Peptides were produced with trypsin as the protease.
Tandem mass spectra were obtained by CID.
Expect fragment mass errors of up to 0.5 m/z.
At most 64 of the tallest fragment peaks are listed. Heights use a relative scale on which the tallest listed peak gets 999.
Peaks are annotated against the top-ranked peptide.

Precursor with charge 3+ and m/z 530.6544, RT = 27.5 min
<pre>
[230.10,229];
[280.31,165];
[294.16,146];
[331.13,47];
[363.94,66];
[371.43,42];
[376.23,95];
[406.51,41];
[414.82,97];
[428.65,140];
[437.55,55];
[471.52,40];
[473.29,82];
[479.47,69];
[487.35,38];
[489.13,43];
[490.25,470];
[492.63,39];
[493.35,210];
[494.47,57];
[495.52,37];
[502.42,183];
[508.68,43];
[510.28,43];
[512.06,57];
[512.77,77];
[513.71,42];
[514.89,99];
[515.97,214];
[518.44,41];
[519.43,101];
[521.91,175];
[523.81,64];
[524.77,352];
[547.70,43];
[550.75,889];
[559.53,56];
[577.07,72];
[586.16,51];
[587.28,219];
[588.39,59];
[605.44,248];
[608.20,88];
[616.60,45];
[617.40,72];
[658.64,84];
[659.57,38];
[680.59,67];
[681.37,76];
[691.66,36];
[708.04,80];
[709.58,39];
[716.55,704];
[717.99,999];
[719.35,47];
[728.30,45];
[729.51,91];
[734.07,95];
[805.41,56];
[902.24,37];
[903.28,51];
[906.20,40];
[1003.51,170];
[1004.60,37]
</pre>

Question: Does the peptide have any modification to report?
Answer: Yes. What should be reported: a TMT 6/10/11-plex tag on the N-terminus, a TMT 6/10/11-plex tag on K1 and a TMT 6/10/11-plex tag on K8.

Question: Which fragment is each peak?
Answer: 376.23: y1 +K(tmt); 490.25: y2 +N; 605.44: y3 +D; 805.41: y5 +AE; 1003.51: y7 +PT; 502.42: y7++; 294.16: b1++ +(tmt)-K(tmt); 428.65: b4++ +PTA; 550.75: b6++ +ED; 608.20: b7++ +N; 473.29: y2-NH3; 493.35: b5++ or y7-H2O++; 587.28: b1 or y3-H2O; 524.77: prec-H2O+++; 1004.60: y7 isotope

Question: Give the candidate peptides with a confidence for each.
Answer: (tmt)-K(tmt)PTAEDNK(tmt)
Probability: 99%
Close rivals: none